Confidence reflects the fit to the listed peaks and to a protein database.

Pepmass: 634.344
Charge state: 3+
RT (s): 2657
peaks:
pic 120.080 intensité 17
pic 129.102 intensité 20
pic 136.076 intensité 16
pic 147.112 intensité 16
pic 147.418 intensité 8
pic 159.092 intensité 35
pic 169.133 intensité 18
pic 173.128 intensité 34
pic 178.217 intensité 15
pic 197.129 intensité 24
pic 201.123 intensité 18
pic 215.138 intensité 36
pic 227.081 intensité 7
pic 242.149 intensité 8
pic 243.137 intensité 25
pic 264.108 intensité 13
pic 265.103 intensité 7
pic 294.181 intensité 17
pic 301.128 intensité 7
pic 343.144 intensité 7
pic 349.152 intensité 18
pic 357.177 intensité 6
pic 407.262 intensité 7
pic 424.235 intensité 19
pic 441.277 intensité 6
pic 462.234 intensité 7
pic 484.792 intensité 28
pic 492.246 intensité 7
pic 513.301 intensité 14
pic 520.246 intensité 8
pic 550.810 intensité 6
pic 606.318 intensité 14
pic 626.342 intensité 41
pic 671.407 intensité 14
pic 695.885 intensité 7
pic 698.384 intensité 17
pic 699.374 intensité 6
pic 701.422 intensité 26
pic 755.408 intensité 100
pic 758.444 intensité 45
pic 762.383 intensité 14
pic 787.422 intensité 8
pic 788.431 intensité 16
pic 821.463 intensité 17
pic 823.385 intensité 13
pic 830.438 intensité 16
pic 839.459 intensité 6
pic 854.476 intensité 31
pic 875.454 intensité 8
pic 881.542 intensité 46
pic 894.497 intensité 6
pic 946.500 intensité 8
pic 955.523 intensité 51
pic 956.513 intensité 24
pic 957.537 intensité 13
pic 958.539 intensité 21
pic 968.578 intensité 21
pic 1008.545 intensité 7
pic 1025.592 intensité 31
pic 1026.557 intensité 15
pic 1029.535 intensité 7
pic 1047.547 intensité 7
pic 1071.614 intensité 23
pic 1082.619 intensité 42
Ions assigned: y1 +K (147.112); y2 +F (294.181); y3 +L (407.262); y5 +YQ (698.384); y6 +G (755.408); y7 +V (854.476); y8 +T (955.523); y9 +A (1026.557); b2 +LE (243.137); b3 +N (357.177); b4 +Y (520.246); b6 +KN (762.383); b7 +L (875.454); b8 +A (946.500); b9 +T (1047.547); y1-H2O (129.102); y9-H2O (1008.545); b9-H2O (1029.535); a2 (215.138); a4 (492.246); internal-GYQ (349.152); internal-GYQL (462.234); F immonium (120.080); Y immonium (136.076); y8 13C (956.513)
Hits:
1) LENYKNLATVGYQLFK (0.99)
Modifications: none; Elemental formula: C89H137N21O25; Observed mass: 1900.010 Da; Order not fixed by the main ion series: L1-E2, K5-N6, Y12-Q13

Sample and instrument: Recorded for this sample: run type: standard; material: synthetic tryptic peptide pool. MS instrument: Orbitrap Fusion ETD | fragmentation: HCD. Origin: chemical peptide synthesis.